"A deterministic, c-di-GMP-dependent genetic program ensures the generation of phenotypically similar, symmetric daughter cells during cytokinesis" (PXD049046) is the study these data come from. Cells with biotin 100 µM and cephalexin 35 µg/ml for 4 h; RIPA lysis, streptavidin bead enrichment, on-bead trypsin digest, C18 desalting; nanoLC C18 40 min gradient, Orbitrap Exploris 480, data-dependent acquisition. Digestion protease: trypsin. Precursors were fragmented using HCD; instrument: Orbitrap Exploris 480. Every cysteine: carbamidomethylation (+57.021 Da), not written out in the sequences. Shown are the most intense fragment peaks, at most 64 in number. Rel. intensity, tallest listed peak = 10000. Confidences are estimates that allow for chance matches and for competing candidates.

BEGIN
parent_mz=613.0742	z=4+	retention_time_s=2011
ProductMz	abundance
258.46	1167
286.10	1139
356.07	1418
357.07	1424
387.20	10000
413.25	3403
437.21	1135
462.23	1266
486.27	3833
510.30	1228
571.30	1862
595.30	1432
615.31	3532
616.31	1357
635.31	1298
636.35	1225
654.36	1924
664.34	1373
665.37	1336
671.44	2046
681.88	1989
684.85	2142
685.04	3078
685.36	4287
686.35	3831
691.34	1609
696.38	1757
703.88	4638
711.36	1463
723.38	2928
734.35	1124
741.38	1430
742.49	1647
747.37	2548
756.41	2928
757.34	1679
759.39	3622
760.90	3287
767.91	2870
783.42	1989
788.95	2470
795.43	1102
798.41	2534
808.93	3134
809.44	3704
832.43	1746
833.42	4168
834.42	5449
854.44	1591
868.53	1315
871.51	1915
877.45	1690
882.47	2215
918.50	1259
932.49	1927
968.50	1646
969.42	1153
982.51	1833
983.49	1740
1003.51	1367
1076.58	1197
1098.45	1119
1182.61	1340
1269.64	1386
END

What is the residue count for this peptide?
Its length is 23 residues.

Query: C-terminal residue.
R, arginine.

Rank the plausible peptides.
KVGGAPWSANLVEHAVFAEVPDR [very likely, 90%]

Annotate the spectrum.
387.20 = y3, 413.25 = b5, 437.21 = int(VEHA), 486.27 = y4, 510.30 = b6, 615.31 = y5, 635.31 = y11++, 684.85 = y12++, 686.35 = y6, 696.38 = b7, 741.38 = y13++, 759.39 = b15++, 783.42 = b8, 798.41 = y14++, 808.93 = b16++, 809.44 = b16++ 13C, 833.42 = y7, 854.44 = b9, 877.45 = y16++, 882.47 = b17++, 932.49 = y8, 968.50 = b10, 982.51 = b19++, 1003.51 = y9, 1269.64 = y11

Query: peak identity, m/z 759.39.
The ion at m/z 759.39 is b15++, corresponding to the first 15 residues (KVGGAPWSANLVEHA), charge 2+.

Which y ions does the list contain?
y3, y4, y5, y6, y7, y8, y9, y11, y12, y13, y14 and y16.

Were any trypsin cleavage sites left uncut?
Yes, 1; the enzyme did not cut after K1.